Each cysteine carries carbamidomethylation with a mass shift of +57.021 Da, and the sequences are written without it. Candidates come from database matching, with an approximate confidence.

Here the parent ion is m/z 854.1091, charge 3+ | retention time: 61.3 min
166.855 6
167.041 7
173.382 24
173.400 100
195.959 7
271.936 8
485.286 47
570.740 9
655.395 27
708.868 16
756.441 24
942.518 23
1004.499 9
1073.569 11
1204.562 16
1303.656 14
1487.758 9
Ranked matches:
- YGVVDEEVIAEVLAMWTGIPVNR - good
Molecular formula: C116H182N28O35S | Calculated mass: 2559.3043 Da | Error: +0.5 ppm | Matched intensity: 50% | Bond coverage: 8 of 22 | From protein: ATP-dependent Clp protease ATP-binding subunit ClpC1 (clpC1, A0A0D8FUM5) | Protein positions: 488-510
Annotated peaks: {"y4": 485.29, "y6": 655.40, "y7": 756.44, "y8": 942.52, "b11": 1204.56, "b12": 1303.66, "y9": 1073.57, "b14": 1487.76, "b9": 1004.50}

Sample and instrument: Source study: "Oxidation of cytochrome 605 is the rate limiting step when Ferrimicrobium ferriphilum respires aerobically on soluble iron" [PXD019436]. The sample under study is from Ferrimicrobium acidiphilum DSM 19497. Recorded for this sample: run type: fraction series; strain: DSM 19497; material: cells; fraction: basic reverse phase fraction 07. Protease: trypsin. MS instrument: Orbitrap Fusion | fragmentation: HCD.